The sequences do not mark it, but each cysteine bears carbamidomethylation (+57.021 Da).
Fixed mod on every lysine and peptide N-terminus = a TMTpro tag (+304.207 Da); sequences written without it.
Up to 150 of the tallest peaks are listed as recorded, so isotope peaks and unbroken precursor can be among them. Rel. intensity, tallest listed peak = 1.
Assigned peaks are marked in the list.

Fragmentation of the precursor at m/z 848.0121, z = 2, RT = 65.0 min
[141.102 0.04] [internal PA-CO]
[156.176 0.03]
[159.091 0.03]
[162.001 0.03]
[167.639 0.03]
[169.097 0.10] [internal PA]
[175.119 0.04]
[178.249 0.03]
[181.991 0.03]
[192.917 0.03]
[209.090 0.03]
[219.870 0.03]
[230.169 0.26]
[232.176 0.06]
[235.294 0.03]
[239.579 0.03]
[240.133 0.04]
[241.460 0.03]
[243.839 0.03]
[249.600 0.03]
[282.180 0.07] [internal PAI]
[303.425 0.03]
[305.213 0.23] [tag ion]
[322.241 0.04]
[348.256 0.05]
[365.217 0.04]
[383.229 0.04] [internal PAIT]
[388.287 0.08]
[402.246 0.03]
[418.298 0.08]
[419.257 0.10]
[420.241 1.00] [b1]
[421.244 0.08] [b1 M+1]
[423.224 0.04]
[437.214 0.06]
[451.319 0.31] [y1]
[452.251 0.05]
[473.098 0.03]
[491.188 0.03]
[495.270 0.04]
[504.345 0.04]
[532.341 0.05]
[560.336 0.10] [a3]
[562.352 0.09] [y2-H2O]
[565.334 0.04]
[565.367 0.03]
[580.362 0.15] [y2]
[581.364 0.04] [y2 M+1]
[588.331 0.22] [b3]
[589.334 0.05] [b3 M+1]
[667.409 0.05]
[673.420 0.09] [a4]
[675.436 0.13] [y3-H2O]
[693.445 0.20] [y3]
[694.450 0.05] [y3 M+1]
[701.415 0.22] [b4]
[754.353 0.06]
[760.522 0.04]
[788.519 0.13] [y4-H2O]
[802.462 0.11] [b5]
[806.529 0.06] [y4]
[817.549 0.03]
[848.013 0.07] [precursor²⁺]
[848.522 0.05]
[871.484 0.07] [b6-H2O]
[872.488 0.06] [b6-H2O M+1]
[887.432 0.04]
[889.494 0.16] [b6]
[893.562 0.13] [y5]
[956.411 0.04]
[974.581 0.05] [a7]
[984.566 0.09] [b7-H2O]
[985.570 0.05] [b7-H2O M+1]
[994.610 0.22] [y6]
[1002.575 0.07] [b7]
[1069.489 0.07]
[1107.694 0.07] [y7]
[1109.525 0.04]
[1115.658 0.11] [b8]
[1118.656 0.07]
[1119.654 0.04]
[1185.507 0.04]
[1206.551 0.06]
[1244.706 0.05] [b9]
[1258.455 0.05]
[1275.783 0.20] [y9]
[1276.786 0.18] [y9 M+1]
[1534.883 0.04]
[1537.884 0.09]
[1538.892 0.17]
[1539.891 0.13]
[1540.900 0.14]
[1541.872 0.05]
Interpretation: DPAITSILEK (confidence 99%)
Monoisotopic mass: 1694.0111 Da
Mass error: -0.9 ppm
Bond coverage: 8 of 9
Organism: Homo sapiens
Precursor neutral mass: 1694.010 Da
Order not fixed by the main ion series: P2-A3

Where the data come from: The analysed material came from Homo sapiens. Sample details: strain: IMR-90; material: lung fibroblast culture supernatant (secretome); method: TMT multiplexed, Orbitrap Fusion Lumos; extract: tryptic peptides. For digestion, trypsin was used.